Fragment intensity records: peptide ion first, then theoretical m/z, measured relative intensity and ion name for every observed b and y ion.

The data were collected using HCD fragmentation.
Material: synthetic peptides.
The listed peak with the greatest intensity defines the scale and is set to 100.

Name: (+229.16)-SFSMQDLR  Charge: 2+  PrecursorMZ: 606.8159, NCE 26
175.119 8 y1
288.203 100 y2
317.202 3 b1
464.271 3 b2
551.303 3 b3
682.343 3 b4
749.361 1 y6
810.402 3 b5
896.429 2 y7
925.429 92 b6
1038.513 4 b7

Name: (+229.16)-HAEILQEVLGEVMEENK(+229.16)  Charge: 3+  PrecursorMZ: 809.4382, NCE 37
284.158 4 b3++
340.700 19 b4++
367.229 5 b1
376.276 18 y1
397.242 13 b5++
438.266 5 b2
461.271 42 b6++
490.319 27 y2
525.793 100 b7++
567.309 26 b3
575.327 20 b8++
619.361 26 y3
631.869 4 b9++
660.380 4 b10++
680.393 39 b4
724.901 2 b11++
748.404 27 y4
793.477 38 b5
879.444 36 y5
921.536 14 b6
978.513 11 y6
1050.578 23 b7
1107.555 4 y7
1149.646 10 b8
1164.577 18 y8
1262.731 3 b9
1277.661 6 y9
1319.752 1 b10
1448.795 2 b11

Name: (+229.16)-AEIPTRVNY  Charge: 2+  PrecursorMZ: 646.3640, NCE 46
182.081 2 y1
296.124 3 y2
301.207 19 b1
430.250 100 b2
449.271 5 b6++
543.334 61 b3
551.294 5 y4
640.387 3 b4
741.434 5 b5
749.394 8 y6
862.478 7 y7
991.521 1 y8

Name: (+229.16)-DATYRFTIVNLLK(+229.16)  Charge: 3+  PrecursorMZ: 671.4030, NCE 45
345.197 44 b1
376.276 100 y1
416.234 22 b2
418.727 15 b5++
489.360 49 y2
492.261 5 b6++
517.282 62 b3
542.785 11 b7++
599.327 13 b8++
602.444 18 y3
648.861 12 b9++
680.345 24 b4
705.883 40 b10++
716.487 26 y4
762.425 5 b11++
815.555 19 y5
834.506 11 y12++
836.446 5 b5
1084.562 6 b7
1197.646 6 b8
1410.758 9 b10

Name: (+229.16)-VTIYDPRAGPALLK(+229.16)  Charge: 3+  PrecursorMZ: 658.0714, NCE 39
329.239 9 b1
376.276 5 y1
430.286 7 b2
489.360 4 y2
543.370 5 b3
576.377 100 y9++
602.444 2 y3
706.434 2 b4
770.534 2 y5
821.461 23 b5
827.555 2 y6
898.592 2 y7

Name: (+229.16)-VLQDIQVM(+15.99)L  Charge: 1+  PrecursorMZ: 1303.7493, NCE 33
279.137 3 y2
329.239 24 b1
378.206 2 y3
442.323 21 b2
506.264 1 y4
570.381 20 b3
685.408 100 b4
798.492 41 b5
926.551 71 b6
1025.619 40 b7
1172.655 4 b8

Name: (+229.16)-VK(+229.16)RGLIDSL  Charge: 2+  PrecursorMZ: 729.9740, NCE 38
132.102 1 y1
219.134 1 y2
329.239 3 b1
450.313 2 b4++
506.855 5 b5++
563.397 7 b6++
620.911 100 b7++
664.427 8 b8++
686.497 1 b2
773.452 1 y7
1130.709 1 y8

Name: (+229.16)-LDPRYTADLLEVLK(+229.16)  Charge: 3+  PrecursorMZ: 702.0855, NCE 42
343.254 10 b1
356.221 2 b4++
376.276 19 y1
458.281 100 b2
489.360 15 y2
581.309 8 b8++
588.428 8 y3
637.851 2 b9++
694.393 4 b10++
717.471 6 y4
758.914 3 b11++
823.988 23 y12++
830.555 3 y5
943.639 5 y6

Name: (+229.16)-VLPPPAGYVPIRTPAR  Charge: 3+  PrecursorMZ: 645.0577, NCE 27
175.119 22 y1
329.239 37 b1
343.209 2 y3
405.751 5 y7++
442.323 54 b2
444.257 3 y4
455.285 2 y8++
539.375 4 b3
565.327 2 y10++
600.846 1 y11++
649.372 7 y12++
697.899 25 y13++
745.458 3 b12++
746.425 100 y14++
795.982 2 b13++
802.967 35 y15++
804.518 3 b6
810.494 9 y7
861.540 17 b7
880.027 16 b15++
909.563 2 y8
1024.603 8 b8
1123.671 4 b9
1129.648 2 y10
1200.685 1 y11
1297.738 3 y12
1394.790 3 y13

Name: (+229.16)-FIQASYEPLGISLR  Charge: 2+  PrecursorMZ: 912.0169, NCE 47
175.119 56 y1
288.203 8 y2
375.235 9 y3
377.239 100 b1
378.242 9 y7++
488.319 1 y4
490.323 36 b2
545.341 7 y5
618.381 36 b3
658.425 2 y6
689.418 16 b4
755.477 35 y7
776.450 20 b5
884.520 1 y8
939.514 6 b6
1047.583 2 y9
1068.556 9 b7
1134.615 3 y10
1205.652 3 y11
1446.795 2 y13